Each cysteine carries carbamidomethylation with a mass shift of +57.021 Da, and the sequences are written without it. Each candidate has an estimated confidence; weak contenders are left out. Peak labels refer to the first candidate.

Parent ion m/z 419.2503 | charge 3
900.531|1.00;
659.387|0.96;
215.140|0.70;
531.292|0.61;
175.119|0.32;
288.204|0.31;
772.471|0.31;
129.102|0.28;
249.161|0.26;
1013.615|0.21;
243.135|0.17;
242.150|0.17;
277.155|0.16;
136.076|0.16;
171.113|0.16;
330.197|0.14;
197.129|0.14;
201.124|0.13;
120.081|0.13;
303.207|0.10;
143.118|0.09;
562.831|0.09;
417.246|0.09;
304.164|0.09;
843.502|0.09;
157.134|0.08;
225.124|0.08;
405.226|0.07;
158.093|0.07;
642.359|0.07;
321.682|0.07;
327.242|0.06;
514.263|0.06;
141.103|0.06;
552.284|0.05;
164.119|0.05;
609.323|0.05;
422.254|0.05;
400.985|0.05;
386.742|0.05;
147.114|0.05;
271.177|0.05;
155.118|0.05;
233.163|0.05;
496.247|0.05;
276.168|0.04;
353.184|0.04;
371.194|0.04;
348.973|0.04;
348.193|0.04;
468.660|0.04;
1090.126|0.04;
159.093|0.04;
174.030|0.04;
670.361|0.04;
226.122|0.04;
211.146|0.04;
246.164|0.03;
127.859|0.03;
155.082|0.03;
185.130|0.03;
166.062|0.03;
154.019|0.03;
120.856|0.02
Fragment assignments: {"int. LG-CO": 143.118, "int. AI-CO": 157.134, "y1-NH3": 158.093, "int. LG": 171.113, "y1": 175.119, "int. AI": 185.130, "a2": 215.140, "b2-H2O": 225.124, "int. LGA": 242.150, "b2": 243.135, "y2-NH3": 271.177, "y2": 288.204, "y5-NH3²⁺": 321.682, "y5²⁺": 330.197, "int. ELGA": 371.194, "y6²⁺": 386.742, "y3": 417.246, "y7²⁺": 422.254, "y4-NH3": 514.263, "y4": 531.292, "y10-H2O²⁺": 562.831, "y5-NH3": 642.359, "y5": 659.387, "y6": 772.471, "y7": 843.502, "y8": 900.531, "y9": 1013.615}
Peptide: LELGAIKNELR
Posterior probability: 99%
Mods: none
Calculated mass: 1254.7296 Da
Precursor mass error: -0.4 ppm
Intensity explained: 70%
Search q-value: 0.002
Protein's organism: Mus musculus
Precursor neutral mass: 1254.729 Da
Order not shown by the fragments: L1-E2

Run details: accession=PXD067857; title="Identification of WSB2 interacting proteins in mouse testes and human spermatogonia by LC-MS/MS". The study's record names Homo sapiens and Mus musculus. Proteins were cut into peptides with trypsin. The measurements were made on Orbitrap Fusion Lumos. Where isotope peaks gave a fragment's charge, it was converted to its singly charged m/z.